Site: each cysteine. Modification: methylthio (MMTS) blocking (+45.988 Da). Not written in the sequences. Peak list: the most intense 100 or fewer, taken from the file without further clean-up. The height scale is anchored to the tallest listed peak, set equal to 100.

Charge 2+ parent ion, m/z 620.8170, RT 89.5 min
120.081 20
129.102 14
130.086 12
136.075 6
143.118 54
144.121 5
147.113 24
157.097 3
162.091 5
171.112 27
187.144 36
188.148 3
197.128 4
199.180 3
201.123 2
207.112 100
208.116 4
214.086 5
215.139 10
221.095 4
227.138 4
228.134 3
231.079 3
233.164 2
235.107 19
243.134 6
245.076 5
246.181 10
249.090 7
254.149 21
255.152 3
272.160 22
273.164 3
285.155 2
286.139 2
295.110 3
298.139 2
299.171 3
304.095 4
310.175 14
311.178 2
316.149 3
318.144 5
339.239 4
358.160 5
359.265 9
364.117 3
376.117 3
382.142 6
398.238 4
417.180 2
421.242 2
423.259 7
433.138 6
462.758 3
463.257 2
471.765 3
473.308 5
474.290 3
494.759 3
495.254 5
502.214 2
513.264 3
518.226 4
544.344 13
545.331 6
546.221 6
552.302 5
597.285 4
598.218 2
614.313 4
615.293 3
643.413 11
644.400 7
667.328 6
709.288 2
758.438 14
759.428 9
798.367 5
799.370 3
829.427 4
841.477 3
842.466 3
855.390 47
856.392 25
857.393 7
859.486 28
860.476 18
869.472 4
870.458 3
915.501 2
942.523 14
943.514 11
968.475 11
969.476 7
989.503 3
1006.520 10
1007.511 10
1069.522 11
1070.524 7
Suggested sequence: SFM[Oxidation]TDVANLVK, near certain, 99%
Modifications: oxidation on M3; Formula: C54H89N13O18S; Calculated monoisotopic mass: 1239.6169 Da; Mass error: +2.0 ppm; Bond coverage: 9 of 10; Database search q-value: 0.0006; Protein match: Biotin carboxyl carrier protein of acetyl-CoA carboxylase (AXG93_3932s1090, A0A176VKB0); Precursor neutral mass: 1239.619 Da; Cleavage: one end was not made by the enzyme; Residues the ladder does not order: S1-F2
Annotated peaks:
imm F: 120.081
y1-H2O: 129.102
y1-NH3: 130.086
y1: 147.113
a2: 207.112
a2+i: 208.116
b2: 235.107
y2: 246.181
VAN internal: 285.155
DVA internal: 286.139
TDV-H2O internal: 298.139
ANL internal: 299.171
TDV internal: 316.149
b3-CH4SO: 318.144
y3: 359.265
M[Oxidation]TD internal: 364.117
b3: 382.142
VANL internal: 398.238
y8-H2O²⁺: 421.242
y4: 473.308
y9-H2O²⁺: 494.759
y9-NH3²⁺: 495.254
y5: 544.344
b5: 598.218
y6: 643.413
y7: 758.438
y8-H2O: 841.477
y8-NH3: 842.466
y8: 859.486
y9-CH4SO: 942.523
y9-NH3: 989.503
y9: 1006.520

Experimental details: The analysed material came from Marchantia polymorpha. The digest was prepared with trypsin. Instrument = Orbitrap Exploris 480; fragmentation = HCD.